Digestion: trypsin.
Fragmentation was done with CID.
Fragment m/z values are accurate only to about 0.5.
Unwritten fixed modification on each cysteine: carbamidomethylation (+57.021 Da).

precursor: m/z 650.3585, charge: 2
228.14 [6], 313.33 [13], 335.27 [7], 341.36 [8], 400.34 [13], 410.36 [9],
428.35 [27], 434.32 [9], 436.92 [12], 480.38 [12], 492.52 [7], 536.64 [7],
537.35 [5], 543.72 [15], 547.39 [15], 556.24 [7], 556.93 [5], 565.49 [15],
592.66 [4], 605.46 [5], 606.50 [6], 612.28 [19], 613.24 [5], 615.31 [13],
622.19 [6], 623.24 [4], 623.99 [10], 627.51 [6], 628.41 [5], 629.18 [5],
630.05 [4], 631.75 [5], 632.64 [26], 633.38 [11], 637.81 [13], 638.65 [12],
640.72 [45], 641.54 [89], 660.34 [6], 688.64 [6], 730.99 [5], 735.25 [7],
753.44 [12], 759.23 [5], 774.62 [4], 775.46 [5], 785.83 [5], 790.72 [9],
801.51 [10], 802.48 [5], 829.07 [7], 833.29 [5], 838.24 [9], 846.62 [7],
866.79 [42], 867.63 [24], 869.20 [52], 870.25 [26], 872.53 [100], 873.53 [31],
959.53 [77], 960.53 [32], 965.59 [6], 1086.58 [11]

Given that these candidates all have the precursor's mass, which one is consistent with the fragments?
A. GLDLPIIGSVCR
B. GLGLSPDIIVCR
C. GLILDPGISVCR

B fits best.

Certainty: 99%
Explained peaks: 228.14 is b3 | 313.33 is a4 | 335.27 is y2 | 341.36 is b4 | 400.34 is a5 | 410.36 is b5-H2O | 428.35 is b5 | 434.32 is y3 | 436.92 is y7++ | 480.38 is y8++ | 547.39 is y4 | 565.49 is y10++ | 641.54 is p-H2O++ | 660.34 is y5 | 753.44 is b8 | 775.46 is y6 | 866.79 is b9 | 867.63 is b9 isotope | 872.53 is y7 | 873.53 is y7 isotope | 959.53 is y8 | 960.53 is y8 isotope | 965.59 is b10